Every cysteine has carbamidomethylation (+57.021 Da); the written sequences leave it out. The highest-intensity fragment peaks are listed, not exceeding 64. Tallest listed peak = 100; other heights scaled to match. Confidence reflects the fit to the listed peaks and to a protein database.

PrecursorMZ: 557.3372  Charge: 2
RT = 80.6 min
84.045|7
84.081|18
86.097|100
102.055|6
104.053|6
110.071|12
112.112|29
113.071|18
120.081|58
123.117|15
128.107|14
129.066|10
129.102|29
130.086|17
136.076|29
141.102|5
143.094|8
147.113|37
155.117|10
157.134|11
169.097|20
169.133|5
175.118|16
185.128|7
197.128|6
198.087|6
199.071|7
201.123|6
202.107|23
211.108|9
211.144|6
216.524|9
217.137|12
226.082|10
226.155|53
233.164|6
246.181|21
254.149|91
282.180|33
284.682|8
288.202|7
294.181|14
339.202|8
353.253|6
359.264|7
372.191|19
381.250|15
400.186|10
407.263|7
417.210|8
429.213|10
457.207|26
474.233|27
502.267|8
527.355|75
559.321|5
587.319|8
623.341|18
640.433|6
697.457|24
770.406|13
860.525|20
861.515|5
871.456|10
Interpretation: [Delta:H(2)C(2)]-LNYGIPAIVK [strong, 85%]
Theoretical neutral mass: 1112.6594 Da
Precursor error: +0.4 ppm
Explained intensity: 65%
Bonds covered: 7 of 9
Taxon: Mus musculus
Measured neutral mass: 1112.660 Da
Order taken from the database: L1-N2, P6-A7
Explained peaks: y1 147.113, y2 246.181, y3 359.264, y5 527.355, y6 640.433, y7 697.457, y8 860.525, b2 254.149, b3 417.210, b4 474.233, b5 587.319, y1-H2O 129.102, y1-NH3 130.086, b3-NH3 400.186, b4-NH3 457.207, a1 112.112, a2 226.155, a5 559.321, int(PA-CO) 141.102, int(AI-CO) 157.134, int(PA) 169.097, int(AI) 185.128, int(IP) 211.144, int(IPA) 282.180, int(GIPA) 339.202, int(PAIV) 381.250, imm(K-NH3) 84.081, imm(L/I) 86.097, imm(Y) 136.076

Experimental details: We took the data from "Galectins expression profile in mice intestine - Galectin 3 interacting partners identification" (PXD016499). This one is from Mus musculus. Sample details: strain: C57BL/6; material: jejunum enterocytes. Proteolysis: trypsin. Dissociation method: HCD.